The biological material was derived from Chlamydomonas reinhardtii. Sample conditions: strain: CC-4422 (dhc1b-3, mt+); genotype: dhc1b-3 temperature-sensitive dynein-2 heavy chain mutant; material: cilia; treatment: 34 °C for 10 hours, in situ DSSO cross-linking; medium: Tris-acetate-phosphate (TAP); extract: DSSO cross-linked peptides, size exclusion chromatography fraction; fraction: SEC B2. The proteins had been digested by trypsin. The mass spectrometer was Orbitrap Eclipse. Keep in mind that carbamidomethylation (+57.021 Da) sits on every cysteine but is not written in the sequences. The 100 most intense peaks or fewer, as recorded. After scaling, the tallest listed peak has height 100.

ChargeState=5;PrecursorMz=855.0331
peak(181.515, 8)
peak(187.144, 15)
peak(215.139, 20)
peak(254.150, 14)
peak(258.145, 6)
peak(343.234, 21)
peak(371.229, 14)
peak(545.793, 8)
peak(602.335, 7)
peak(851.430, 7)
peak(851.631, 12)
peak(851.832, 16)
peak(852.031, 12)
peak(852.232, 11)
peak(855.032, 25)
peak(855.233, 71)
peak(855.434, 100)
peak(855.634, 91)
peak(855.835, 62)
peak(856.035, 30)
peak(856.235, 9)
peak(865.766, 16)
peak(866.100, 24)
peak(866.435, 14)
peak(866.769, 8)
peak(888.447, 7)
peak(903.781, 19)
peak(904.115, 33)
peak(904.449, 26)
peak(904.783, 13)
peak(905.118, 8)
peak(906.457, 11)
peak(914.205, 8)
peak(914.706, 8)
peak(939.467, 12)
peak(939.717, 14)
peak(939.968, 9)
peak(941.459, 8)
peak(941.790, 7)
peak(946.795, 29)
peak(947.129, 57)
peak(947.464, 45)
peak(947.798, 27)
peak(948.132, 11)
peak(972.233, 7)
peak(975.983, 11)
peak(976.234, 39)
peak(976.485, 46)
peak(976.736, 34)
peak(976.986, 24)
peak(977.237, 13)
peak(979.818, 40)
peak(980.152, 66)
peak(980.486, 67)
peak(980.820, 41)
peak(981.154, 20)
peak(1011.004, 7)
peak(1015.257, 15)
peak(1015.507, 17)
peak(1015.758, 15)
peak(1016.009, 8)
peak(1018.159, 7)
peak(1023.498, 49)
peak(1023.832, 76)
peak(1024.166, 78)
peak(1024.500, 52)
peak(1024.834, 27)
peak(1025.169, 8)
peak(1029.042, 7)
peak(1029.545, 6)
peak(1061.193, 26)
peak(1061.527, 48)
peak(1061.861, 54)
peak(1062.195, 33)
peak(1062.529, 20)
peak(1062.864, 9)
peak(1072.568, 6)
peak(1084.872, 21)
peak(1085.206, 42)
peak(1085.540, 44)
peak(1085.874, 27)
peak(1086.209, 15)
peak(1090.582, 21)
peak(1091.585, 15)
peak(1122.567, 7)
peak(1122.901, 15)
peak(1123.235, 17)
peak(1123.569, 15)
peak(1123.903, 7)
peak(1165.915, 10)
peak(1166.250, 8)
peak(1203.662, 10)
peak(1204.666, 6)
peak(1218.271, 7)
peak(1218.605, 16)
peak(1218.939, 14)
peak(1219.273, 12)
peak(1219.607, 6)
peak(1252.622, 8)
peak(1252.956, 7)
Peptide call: LTGVFTGTELALMVENPYYDERLPAREDKPELNFSQK
Confidence in the match: 0.99
Other candidates: none found
Calculated monoisotopic mass: 4270.1256 Da; Share of listed intensity explained: 65%; Bond coverage: 12 of 36; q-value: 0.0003; Protein match: Flagellar associated protein (CHLRE_12g536600v5, A0A2K3D574); Position in protein: 92-128; Protein's organism: Chlamydomonas reinhardtii; Residues whose order the peaks leave open: L1-T2, G3-V4, F5-T6, G7-E9, M13-V14, P17-D20, E21-D28, K29-K37
Fragment assignments:
ion	m/z
y9++	545.793
y17++	1029.042
y21+++	865.766
y22+++	903.781
y23+++	946.795
y25+++	1023.498
y27+++	1084.872
y28+++	1122.567
y31+++	1218.271
b2	215.139
b4	371.229
b9	906.457
b11	1090.582
b12	1203.662
b28+++	1061.193
y2-NH3	258.145
b3-H2O	254.150
b9-H2O	888.447
b11-H2O	1072.568
a2	187.144
a4	343.234
prec-H2O^5	851.430
prec-NH3^5	851.631
prec^5	855.032
prec-NH3^5 isotope	851.832
prec-NH3^5 2nd isotope	852.031
prec-NH3^5 3rd isotope	852.232
prec^5 isotope	855.233
prec^5 2nd isotope	855.434
prec^5 3rd isotope	855.634
y21+++ isotope	866.100
y21+++ 2nd isotope	866.435
y21+++ 3rd isotope	866.769
y22+++ isotope	904.115
y22+++ 2nd isotope	904.449
y22+++ 3rd isotope	904.783
y23+++ isotope	947.129
y23+++ 2nd isotope	947.464
y23+++ 3rd isotope	947.798
y25+++ isotope	1023.832
y25+++ 2nd isotope	1024.166
y25+++ 3rd isotope	1024.500
y17++ isotope	1029.545
b28+++ isotope	1061.527
b28+++ 2nd isotope	1061.861
b28+++ 3rd isotope	1062.195
y27+++ isotope	1085.206
y27+++ 2nd isotope	1085.540
y27+++ 3rd isotope	1085.874
b11 isotope	1091.585
y28+++ isotope	1122.901
y28+++ 2nd isotope	1123.235
y28+++ 3rd isotope	1123.569
b12 isotope	1204.666
y31+++ isotope	1218.605
y31+++ 2nd isotope	1218.939
y31+++ 3rd isotope	1219.273